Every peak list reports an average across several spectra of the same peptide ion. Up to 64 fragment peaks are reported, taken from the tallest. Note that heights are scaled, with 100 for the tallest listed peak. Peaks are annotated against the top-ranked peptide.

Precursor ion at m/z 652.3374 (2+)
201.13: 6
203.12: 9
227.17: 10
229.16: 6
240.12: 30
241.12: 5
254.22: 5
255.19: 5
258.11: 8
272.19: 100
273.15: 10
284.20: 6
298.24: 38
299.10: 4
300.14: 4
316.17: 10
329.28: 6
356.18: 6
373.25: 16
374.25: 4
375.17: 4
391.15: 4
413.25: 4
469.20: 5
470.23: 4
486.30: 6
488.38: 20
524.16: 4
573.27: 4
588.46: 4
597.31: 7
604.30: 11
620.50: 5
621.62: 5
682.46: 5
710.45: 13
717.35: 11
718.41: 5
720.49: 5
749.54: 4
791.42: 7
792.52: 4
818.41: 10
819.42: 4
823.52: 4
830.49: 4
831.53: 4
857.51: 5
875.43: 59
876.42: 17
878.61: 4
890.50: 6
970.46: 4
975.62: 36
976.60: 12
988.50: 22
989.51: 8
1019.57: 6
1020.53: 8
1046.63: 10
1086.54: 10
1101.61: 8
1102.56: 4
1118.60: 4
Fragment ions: {"b2": 203.12, "y2-H2O": 254.22, "y2": 272.19, "b3-H2O": 298.24, "b3": 316.17, "b5": 486.30, "y5": 604.30, "b7-H2O": 682.46, "y6": 717.35, "y6 isotope": 718.41, "y7": 818.41, "y7 isotope": 819.42, "y8-H2O": 857.51, "y8": 875.43, "y8 isotope": 876.42, "y9-H2O": 970.46, "y9": 988.50, "y9 isotope": 989.51}
Sequence: TTLLGTLC[Carbamidomethyl]GDPR 99%
Modifications: carbamidomethylation on C8
Bond coverage: 7 of 11
Protein: High-affinity branched-chain amino acid transport ATP-binding protein LivF (livF, P22731)
Position in protein: 45-56
Order taken from the database: C8-D10, P11-R12

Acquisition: The sample comes from Escherichia coli. Fragmentation technique: HCD. MS2 resolution: low (0.5 m/z tolerance).